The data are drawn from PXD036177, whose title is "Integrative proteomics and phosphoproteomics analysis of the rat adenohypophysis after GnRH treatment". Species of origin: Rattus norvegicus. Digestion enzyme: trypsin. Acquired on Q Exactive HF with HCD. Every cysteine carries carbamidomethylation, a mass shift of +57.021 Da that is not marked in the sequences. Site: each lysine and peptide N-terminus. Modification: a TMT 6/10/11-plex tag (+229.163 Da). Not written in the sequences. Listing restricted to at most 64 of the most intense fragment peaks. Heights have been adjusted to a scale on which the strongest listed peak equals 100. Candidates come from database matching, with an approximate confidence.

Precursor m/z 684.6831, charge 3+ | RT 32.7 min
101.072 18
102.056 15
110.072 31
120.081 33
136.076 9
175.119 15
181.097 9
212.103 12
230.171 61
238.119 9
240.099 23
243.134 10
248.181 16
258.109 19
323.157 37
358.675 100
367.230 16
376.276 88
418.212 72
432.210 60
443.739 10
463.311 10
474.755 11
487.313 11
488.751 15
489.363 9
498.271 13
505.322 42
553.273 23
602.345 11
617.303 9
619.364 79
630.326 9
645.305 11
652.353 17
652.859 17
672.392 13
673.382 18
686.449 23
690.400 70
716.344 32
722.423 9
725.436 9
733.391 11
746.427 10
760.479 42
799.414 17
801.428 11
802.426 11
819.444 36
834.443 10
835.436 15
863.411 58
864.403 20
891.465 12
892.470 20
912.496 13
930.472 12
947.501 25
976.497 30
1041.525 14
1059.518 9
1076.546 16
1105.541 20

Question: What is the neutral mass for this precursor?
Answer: 2051.027 Da, which is the difference m/z − 1.00728 multiplied by 3.

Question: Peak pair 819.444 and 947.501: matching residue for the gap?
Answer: The interval measures 128.057 and matches glutamine (Q), residue mass 128.059.

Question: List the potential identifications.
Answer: HMM[Oxidation]AFIEQEANEK, 98%

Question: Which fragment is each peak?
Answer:
immonium Q	101.072
immonium E	102.056
immonium H	110.072
immonium F	120.081
intact tag	230.171
internal EQ-18	240.099
internal IE	243.134
internal EQ	258.109
b3^2	323.157
b4^2	358.675
b1	367.230
y1	376.276
b5^2	432.210
y2-18	487.313
b6^2	488.751
b2	498.271
y2	505.322
b7^2	553.273
b8^2	617.303
y3	619.364
b3	645.305
y4-18	672.392
y4	690.400
b4	716.344
b5-64	799.414
y5-18	801.428
y5-18 iso1	802.426
y5	819.444
b5	863.411
b6-64	912.496
y6-17	930.472
y6	947.501
b6	976.497
y7-17	1059.518
y7	1076.546
b7	1105.541
Probable co-eluting peptide: STSIDTGPTEAPSSLK (3+), giving y2 489.363, b5 733.391, y5 760.479, b6 834.443, b7 891.465